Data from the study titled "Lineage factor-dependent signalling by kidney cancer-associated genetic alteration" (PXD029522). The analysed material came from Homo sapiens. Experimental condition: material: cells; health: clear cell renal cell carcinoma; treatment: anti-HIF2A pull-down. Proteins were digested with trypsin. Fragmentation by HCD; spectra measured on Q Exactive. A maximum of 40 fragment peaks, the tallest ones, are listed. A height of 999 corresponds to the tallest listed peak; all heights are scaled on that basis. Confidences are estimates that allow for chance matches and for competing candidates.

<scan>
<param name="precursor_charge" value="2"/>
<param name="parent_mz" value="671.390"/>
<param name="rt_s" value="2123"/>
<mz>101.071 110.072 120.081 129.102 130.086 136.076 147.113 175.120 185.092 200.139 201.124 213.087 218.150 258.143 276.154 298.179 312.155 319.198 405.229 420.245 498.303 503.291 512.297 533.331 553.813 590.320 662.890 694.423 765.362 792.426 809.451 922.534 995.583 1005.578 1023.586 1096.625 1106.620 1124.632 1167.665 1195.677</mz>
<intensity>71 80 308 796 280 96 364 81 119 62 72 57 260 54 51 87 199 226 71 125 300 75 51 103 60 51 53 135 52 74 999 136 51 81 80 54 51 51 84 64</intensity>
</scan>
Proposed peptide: REVLPVDITTAK
Confidence: 0.99
Other possibilities: none in contention
Modified residues: none; Chemical formula: C59H104N16O19; Calculated mass: 1340.7664 Da; Explained intensity: 80%; Bonds covered: 7 of 11; Order not shown by the fragments: R1-L4, P5-V6
Ion assignments: 809.451 is b7 | 129.102 is y1-H2O | 147.113 is y1 | 498.303 is b4 | 130.086 is y1-NH3 | 218.150 is y2 | 319.198 is y3 | 312.155 is PVD internal | 922.534 is b8 | 694.423 is b6 | 420.245 is y4 | 533.331 is y5 | 1167.665 is y11-H2O | 1005.578 is b9-H2O | 1023.586 is b9 | 503.291 is b9-H2O²⁺ | 792.426 is b7-NH3 | 201.124 is y2-NH3 | 405.229 is b7²⁺ | 1195.677 is b11 | 200.139 is y2-H2O | 553.813 is b10-H2O²⁺ | 1106.620 is b10-H2O | 995.583 is a9 | 512.297 is b9²⁺ | 1124.632 is b10